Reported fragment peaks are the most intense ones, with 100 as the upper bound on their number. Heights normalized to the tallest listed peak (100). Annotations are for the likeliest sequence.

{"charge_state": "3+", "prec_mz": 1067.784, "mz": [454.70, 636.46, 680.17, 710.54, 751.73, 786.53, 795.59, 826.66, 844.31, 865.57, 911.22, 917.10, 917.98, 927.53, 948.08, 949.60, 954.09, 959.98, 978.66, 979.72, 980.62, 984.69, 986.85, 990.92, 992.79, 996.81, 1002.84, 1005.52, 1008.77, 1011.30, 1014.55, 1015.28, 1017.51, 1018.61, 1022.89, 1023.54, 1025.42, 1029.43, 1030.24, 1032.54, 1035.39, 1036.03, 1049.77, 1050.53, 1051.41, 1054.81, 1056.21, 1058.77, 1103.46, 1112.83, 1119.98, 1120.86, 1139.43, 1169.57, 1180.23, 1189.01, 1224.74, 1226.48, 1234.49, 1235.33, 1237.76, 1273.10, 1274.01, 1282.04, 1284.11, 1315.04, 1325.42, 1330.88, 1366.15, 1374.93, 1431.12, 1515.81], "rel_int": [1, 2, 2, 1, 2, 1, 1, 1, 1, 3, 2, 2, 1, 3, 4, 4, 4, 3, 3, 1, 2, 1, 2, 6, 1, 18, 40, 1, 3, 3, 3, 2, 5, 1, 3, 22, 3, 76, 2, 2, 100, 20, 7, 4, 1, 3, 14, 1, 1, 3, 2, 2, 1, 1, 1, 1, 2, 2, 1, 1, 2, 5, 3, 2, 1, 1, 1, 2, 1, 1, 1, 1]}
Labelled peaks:
mz,ion
636.46,y6+
1025.42,y18++
1237.76,y22++
1273.10,y23++
949.60,y26+++
865.57,b8+
978.66,b9+
996.81,b18++
1119.98,y21-H3PO4++
948.08,b18-H3PO4++
1035.39,prec-H3PO4+++
979.72,b9+ isotope
Likeliest peptide: LLEGEDAHLSSSQFS[Phospho]SGS[Phospho]QSSRDVTSSSR (confidence 0.05); LLEGEDAHLSSSQFS[Phospho]SGSQSS[Phospho]RDVTSSSR (confidence 0.05); LLEGEDAHLSSSQFS[Phospho]SGSQS[Phospho]SRDVTSSSR (confidence 0.05); LLEGEDAHLSSSQFS[Phospho]S[Phospho]GSQSSRDVTSSSR (confidence 0.05)
Precursor neutral mass: 3200.330 Da

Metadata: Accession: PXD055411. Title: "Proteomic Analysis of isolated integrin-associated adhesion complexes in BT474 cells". The material is from Homo sapiens. Experimental condition: strain: BT474; material: isolated integrin-associated adhesion complexes. Instrument: LTQ FT. Expect fragment mass errors of up to 0.5 m/z.